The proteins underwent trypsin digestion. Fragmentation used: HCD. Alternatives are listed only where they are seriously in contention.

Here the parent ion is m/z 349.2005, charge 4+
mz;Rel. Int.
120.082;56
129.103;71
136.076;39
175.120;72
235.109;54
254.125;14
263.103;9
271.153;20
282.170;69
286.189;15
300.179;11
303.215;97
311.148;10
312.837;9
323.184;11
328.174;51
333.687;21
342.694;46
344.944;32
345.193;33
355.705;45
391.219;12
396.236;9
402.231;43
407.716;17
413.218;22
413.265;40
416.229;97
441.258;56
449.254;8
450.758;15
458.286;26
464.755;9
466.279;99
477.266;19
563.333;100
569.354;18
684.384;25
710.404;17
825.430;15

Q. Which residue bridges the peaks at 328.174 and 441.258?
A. Observed 113.084, residue mass 113.084, matched to leucine or isoleucine (L/I).

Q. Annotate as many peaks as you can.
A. 175.120 y1 +R, 303.215 y2 +K, 466.279 y3 +Y, 563.333 y4 +P, 282.170 y4^2+, 710.404 y5 +F, 355.705 y5^2+, 825.430 y6 +D, 413.218 y6^2+, 477.266 y7^2+ +K, 271.153 b2 +NR, 328.174 b3 +G, 441.258 b4 +L, 569.354 b5 +K, 684.384 b6 +D, 342.694 b6^2+, 416.229 b7^2+ +F, 464.755 b8^2+ +P, 286.189 y2-NH3, 449.254 y3-NH3, 254.125 b2-NH3, 311.148 b3-NH3, 333.687 b6-H2O^2+, 407.716 b7-NH3^2+, 300.179 a3, 413.265 a4, 344.944 p-NH3^4+, 235.109 int DF-CO, 263.103 int DF, 120.082 immonium F, 136.076 immonium Y, 345.193 p-NH3^4+ isotope

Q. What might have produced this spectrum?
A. NRGLKDFPYKR
How sure: very strong, 99%
Alternatives: nothing close

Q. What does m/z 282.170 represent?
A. The identity of the m/z 282.170 peak is y4^2+: the last 4 residues (PYKR), charge 2+.

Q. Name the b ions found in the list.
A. b2, b3, b4, b5, b6, b7 and b8.

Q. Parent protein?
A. Protein-arginine deiminase type-1 (PADI1, Q9ULC6), residues 375 to 385.